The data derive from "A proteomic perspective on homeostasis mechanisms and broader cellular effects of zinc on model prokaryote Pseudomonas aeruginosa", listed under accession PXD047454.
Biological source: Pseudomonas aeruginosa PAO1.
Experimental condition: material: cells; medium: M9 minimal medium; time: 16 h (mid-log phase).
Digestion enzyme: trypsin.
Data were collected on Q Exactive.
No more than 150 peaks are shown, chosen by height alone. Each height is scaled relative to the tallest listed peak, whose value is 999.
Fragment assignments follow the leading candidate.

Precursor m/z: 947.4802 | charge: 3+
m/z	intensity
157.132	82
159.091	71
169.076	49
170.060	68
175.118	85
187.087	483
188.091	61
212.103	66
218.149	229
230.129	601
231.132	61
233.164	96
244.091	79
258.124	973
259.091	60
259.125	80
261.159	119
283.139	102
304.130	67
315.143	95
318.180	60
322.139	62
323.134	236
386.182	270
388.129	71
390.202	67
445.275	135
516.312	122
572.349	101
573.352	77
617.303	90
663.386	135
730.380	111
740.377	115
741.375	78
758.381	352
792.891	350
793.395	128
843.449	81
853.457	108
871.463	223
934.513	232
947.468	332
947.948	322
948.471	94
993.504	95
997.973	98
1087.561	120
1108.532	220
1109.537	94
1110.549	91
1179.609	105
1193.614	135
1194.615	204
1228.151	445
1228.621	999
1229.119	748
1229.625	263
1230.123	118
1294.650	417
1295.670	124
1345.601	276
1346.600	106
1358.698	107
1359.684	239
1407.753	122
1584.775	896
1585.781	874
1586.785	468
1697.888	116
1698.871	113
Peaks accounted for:
218.15	y2
445.28	y5
516.31	y6
663.39	y7
993.50	y10
1108.53	y11
1358.70	y13
1584.78	y15
792.89	y15^2+
1697.89	y16
1179.61	y24^2+
258.12	b2
386.18	b3
230.13	a2
212.10	int. PGG
233.16	int. FL-CO
261.16	int. FL
283.14	int. QPG
315.14	int. WQ
318.18	int. GFL
159.09	Imm-W
231.13	a2 isotope
259.13	b2 isotope
793.40	y15^2+ isotope
1109.54	y11 isotope
1110.55	y11 2nd isotope
1585.78	y15 isotope
1586.79	y15 2nd isotope
Possible sequences:
1) AWQPGGAGTGFLLPEHLDAQMFAGGIAK	90%
Mods: none
Calculated mass: 2839.4116 Da
Precursor mass error: +2.5 ppm
Backbone bonds with an ion: 12 of 27
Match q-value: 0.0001
Source protein: NADH-quinone oxidoreductase subunit F (nuoF, Q9I0J7)
Residues: 299-326
Protein's organism: Pseudomonas aeruginosa
Neutral mass: 2839.419 Da
Order not shown by the fragments: A1-W2, G5-L12, P14-E15, H16-L17, A19-M21, G24-I26, A27-K28